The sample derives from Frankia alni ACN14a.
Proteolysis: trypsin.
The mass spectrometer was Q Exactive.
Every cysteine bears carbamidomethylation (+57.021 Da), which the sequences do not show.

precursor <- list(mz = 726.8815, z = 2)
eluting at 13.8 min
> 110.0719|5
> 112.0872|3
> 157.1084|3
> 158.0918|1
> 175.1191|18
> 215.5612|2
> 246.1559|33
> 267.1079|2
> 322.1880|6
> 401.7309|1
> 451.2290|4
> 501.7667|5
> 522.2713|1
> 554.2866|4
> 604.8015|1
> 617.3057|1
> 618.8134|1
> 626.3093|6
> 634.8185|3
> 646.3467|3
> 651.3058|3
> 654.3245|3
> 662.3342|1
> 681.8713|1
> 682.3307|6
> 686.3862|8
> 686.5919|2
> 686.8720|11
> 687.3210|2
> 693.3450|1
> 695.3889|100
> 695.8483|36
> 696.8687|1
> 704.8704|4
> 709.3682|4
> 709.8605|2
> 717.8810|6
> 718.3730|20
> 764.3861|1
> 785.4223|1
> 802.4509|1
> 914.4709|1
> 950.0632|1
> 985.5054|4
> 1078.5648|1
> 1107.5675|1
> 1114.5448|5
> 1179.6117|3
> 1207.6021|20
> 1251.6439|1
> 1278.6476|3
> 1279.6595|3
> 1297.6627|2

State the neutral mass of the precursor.
1451.748 Da. Working: subtract the proton mass 1.00728 from the m/z, then multiply by 2.

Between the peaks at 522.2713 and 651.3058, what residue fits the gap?
A difference of 129.0345 is observed; it matches glutamate (E), residue mass 129.0426.

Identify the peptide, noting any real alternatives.
1. LAHEAERTVAEAR [confident]

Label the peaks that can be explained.
175.1191 is y1, 246.1559 is y2, 646.3467 is y6, 802.4509 is y7, 401.7309 is y7(2+), 501.7667 is y9(2+), 634.8185 is y11(2+), 322.1880 is b3, 451.2290 is b4, 522.2713 is b5, 651.3058 is b6, 1078.5648 is b10, 1207.6021 is b11, 1278.6476 is b12, 157.1084 is y1-18, 158.0918 is y1-17, 785.4223 is y7-17, 914.4709 is y8-17, 985.5054 is y9-17, 1114.5448 is y10-17, 626.3093 is y11-17(2+), 1179.6117 is a11, 717.8810 is precursor-18(2+), 718.3730 is precursor-17(2+), 267.1079 is int HE, 110.0719 is H immonium, 112.0872 is R-17 immonium, 1279.6595 is b12 13C

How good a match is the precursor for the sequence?
The m/z should be 726.8813 in theory, so the error is +0.2 ppm.

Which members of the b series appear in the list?
b3, b4, b5, b6, b10, b11 and b12.